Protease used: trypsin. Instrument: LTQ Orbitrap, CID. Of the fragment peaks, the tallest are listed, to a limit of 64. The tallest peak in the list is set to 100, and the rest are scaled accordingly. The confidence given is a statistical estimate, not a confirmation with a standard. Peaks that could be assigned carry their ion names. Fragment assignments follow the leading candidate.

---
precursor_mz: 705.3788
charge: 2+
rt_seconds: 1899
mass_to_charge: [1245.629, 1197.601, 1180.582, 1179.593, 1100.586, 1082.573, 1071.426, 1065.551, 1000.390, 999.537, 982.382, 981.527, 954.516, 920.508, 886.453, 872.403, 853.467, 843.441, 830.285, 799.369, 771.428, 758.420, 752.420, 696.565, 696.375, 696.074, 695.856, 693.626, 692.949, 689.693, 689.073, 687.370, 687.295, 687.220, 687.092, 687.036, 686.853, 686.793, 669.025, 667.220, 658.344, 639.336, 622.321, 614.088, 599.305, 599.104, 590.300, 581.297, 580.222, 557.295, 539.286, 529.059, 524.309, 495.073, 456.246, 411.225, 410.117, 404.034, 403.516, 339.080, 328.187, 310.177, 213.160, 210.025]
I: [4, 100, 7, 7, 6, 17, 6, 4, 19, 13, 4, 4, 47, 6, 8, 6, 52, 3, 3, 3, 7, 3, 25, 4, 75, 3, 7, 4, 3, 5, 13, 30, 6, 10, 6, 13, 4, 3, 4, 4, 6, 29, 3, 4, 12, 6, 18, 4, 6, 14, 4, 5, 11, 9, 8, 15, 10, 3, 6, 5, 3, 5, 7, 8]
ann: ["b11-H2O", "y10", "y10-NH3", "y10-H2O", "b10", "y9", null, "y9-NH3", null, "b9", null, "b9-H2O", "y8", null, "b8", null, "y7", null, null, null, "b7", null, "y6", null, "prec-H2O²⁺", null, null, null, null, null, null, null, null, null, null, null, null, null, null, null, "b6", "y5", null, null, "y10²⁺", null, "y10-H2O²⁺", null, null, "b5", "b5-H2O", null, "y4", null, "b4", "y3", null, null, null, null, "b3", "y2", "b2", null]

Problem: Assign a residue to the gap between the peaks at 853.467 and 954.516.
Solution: It works out to 101.049, which fits threonine (T) (residue mass 101.048).

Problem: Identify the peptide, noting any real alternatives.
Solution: LVDQTTLDLTYK (confidence 99%)